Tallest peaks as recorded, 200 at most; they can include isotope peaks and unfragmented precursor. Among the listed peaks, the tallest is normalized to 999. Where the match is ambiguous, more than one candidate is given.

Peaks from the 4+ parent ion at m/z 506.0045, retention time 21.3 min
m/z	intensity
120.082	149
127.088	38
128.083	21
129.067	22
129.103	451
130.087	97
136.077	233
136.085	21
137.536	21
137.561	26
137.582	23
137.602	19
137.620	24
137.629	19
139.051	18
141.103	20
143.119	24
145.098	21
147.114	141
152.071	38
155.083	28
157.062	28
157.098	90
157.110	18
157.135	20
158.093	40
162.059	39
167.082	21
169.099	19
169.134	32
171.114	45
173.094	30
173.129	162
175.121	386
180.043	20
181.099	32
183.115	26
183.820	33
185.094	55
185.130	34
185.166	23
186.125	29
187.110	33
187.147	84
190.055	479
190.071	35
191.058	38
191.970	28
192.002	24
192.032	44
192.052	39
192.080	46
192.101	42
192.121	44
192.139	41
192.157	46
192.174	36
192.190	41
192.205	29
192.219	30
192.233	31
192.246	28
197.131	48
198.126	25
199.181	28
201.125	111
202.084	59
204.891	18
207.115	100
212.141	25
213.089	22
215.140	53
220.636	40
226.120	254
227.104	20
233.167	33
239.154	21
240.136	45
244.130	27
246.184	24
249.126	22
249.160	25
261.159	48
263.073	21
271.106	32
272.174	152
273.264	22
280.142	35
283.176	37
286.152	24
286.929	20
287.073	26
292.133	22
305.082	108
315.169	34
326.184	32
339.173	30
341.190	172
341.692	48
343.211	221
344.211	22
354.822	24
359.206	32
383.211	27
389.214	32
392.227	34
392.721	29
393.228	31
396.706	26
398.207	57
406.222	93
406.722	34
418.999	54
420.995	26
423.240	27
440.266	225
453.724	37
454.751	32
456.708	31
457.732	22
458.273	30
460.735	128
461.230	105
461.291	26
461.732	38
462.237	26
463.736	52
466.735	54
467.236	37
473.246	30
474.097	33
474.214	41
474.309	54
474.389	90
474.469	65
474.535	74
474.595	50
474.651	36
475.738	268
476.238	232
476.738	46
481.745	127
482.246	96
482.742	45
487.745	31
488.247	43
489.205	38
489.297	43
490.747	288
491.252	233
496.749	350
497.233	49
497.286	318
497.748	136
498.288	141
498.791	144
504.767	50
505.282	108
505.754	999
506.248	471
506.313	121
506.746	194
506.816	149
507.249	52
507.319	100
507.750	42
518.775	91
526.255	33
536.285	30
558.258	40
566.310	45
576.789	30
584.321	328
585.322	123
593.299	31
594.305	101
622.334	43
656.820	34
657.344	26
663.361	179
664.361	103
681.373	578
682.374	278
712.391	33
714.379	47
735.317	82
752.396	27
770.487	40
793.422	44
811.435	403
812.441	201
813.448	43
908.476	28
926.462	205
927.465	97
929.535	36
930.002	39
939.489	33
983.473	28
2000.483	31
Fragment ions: 157.110 is y1-H2O, 158.093 is y1-NH3, 162.059 is a1, 175.121 is y1, 190.055 is b1, 191.058 is b1 M+1, 220.636 is y4++, 283.176 is internal PGK, 287.073 is b2-H2O, 305.082 is b2, 315.169 is internal KEG, 326.184 is y3-NH3, 341.190 is y7++, 341.692 is y7++ M+1, 343.211 is y3, 344.211 is y3 M+1, 396.706 is y8-NH3++, 398.207 is internal DPGK, 423.240 is y4-NH3, 440.266 is y4, 497.286 is y5, 498.288 is y5 M+1, 558.258 is b10++, 566.310 is y6-H2O, 584.321 is y6, 585.322 is y6 M+1, 663.361 is y7-H2O, 664.361 is y7-H2O M+1, 681.373 is y7, 682.374 is y7 M+1
Hits:
1. (ac)-M(ox)DPGKDKEGVPQPSGPPAR	high
PTMs: acetylation on the N-terminus and oxidation on M1
Formula: C85H137N25O30S
Mass error: +10.1 ppm
Bond coverage: 9 of 18
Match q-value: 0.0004
From protein: DNA excision repair protein ERCC-1 (ERCC1, P07992)
Residues: 1-19
Taxon: Homo sapiens
Order not shown by the fragments: P3-V10, P11-Q12, P17-A18

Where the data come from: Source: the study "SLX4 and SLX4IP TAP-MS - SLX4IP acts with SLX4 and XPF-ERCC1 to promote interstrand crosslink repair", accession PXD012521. Source organism: Homo sapiens. The sample: strain: HEK293T; material: cells; treatment: untreated; extract: tandem affinity purification (streptavidin and S-protein beads). The protease here was trypsin. Mass spectrometer: Q Exactive. Fragmentation method: HCD.